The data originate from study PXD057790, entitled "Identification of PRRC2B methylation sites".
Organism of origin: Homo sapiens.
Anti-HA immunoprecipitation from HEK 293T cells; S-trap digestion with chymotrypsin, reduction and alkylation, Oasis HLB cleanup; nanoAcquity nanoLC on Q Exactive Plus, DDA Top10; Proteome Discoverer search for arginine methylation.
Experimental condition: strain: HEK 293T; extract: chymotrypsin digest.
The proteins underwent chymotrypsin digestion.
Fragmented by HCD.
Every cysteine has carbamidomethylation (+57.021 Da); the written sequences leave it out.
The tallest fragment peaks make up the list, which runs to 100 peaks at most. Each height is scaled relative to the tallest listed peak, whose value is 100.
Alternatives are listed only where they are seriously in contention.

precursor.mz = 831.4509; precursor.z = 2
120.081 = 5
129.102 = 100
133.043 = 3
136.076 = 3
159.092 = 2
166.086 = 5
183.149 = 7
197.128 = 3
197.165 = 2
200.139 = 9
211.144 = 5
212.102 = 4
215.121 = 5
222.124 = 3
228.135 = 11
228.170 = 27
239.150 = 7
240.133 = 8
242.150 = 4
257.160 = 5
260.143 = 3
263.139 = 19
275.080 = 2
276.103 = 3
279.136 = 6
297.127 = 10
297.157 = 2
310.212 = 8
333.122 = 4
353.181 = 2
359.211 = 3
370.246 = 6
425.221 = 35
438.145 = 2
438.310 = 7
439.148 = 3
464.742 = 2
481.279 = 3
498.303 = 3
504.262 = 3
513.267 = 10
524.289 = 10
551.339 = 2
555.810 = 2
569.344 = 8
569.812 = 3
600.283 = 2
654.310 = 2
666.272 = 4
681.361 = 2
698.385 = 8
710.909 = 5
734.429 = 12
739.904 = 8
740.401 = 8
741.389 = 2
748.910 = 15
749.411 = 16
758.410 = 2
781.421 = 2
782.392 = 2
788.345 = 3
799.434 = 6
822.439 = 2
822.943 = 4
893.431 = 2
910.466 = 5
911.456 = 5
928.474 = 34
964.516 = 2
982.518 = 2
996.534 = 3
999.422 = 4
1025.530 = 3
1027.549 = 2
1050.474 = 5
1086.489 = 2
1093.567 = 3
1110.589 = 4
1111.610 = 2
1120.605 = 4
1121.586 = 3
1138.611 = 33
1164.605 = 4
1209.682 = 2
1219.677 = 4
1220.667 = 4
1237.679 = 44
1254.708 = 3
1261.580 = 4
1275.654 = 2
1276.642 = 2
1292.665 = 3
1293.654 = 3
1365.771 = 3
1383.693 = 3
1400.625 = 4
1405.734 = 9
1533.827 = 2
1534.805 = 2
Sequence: KQLQAETEPIVKMF
Estimated probability: 99%
Modifications: none; Formula: C75H124N18O22S; Theoretical neutral mass: 1660.8858 Da; Precursor mass error: +0.9 ppm; Explained intensity: 62%; Source protein: Eukaryotic translation initiation factor 3 subunit E (EIF3E, P60228); Residues: 82-95; Protein's organism: Homo sapiens; Stretches of unproven order: K1-Q2
Fragment matches:
m/z 166.086: y1
m/z 297.127: y2
m/z 425.221: y3
m/z 524.289: y4
m/z 734.429: y6
m/z 964.516: y8
m/z 1093.567: y9
m/z 1164.605: y10
m/z 1292.665: y11
m/z 1405.734: y12
m/z 257.160: b2
m/z 370.246: b3
m/z 498.303: b4
m/z 569.344: b5
m/z 698.385: b6
m/z 799.434: b7
m/z 928.474: b8
m/z 464.742: b8 2+
m/z 1025.530: b9
m/z 513.267: b9 2+
m/z 1138.611: b10
m/z 569.812: b10 2+
m/z 1237.679: b11
m/z 1365.771: b12
m/z 748.910: b13 2+
m/z 239.150: b2-H2O
m/z 240.133: b2-NH3
m/z 481.279: b4-NH3
m/z 551.339: b5-H2O
m/z 681.361: b6-NH3
m/z 781.421: b7-H2O
m/z 910.466: b8-H2O
m/z 911.456: b8-NH3
m/z 504.262: b9-H2O 2+
m/z 1120.605: b10-H2O
m/z 1121.586: b10-NH3
m/z 1219.677: b11-H2O
m/z 1220.667: b11-NH3
m/z 739.904: b13-H2O 2+
m/z 740.401: b13-NH3 2+
m/z 1209.682: a11
m/z 822.439: precursor-H2O 2+
m/z 822.943: precursor-NH3 2+
m/z 183.149: internal-PI-CO
m/z 211.144: internal-PI
m/z 228.170: internal-VK
m/z 242.150: internal-QL
m/z 260.143: internal-KM
m/z 310.212: internal-PIV
m/z 359.211: internal-VKM
m/z 438.310: internal-PIVK
m/z 120.081: imm(F)
m/z 749.411: b13 2+ isotope